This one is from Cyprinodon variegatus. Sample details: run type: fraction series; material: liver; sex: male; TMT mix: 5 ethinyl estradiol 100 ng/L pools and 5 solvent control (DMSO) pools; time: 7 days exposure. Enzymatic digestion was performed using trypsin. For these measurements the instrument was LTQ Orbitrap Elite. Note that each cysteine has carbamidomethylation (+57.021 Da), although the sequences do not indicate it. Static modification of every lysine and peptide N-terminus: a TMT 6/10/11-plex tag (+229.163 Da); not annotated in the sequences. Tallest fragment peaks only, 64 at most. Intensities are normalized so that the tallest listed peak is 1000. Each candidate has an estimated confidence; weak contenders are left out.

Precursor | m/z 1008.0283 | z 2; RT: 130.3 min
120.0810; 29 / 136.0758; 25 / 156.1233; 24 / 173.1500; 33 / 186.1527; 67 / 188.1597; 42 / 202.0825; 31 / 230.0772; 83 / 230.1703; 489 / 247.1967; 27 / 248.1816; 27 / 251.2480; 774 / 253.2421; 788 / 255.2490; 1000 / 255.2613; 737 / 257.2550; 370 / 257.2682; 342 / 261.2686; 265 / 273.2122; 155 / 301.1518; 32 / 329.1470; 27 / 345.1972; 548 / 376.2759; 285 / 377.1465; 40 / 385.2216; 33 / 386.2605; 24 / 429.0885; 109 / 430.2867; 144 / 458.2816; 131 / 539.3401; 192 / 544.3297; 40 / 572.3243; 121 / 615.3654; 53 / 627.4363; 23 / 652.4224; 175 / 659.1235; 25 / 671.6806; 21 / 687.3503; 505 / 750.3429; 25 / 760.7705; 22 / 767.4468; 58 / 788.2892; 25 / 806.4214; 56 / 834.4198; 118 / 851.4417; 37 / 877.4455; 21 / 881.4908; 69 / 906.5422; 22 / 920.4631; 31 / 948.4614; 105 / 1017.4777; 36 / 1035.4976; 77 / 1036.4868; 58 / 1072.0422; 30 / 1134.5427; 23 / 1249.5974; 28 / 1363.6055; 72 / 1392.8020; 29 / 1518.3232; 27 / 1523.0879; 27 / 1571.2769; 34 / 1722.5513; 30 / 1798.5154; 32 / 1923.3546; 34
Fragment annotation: y_1 +K 376.2759, y_2 +Y 539.3401, y_3 +I 652.4224, y_4 +D 767.4468, y_5 +N 881.4908, b_1 +D 345.1972, b_2 +I 458.2816, b_3 +N 572.3243, b_4 +D 687.3503, b_5 +F 834.4198, b_6 +N 948.4614, b_7 +S 1035.4976, b_7-18 1017.4777, a_2 430.2867, a_3 544.3297, a_5 806.4214, a_6 920.4631, int. NSV 301.1518, int. VND 329.1470, int. NDF 377.1465, imm. F 120.0810, imm. Y 136.0758, tag ion 230.1703
Leading candidate: DINDFNSVNDIYK
Estimated confidence: 99%
Chemical formula: C84[13C]8H141N19[15N]2O29 | Calculated mass: 2014.0413 Da | Precursor mass error: +0.4 ppm | Share of listed intensity explained: 37% | Backbone bonds with an ion: 12 of 12 | Protein: 2-iminobutanoate/2-iminopropanoate deaminase (A0A3Q2DJZ4) | Protein positions: 85-97 | Organism: Cyprinodon variegatus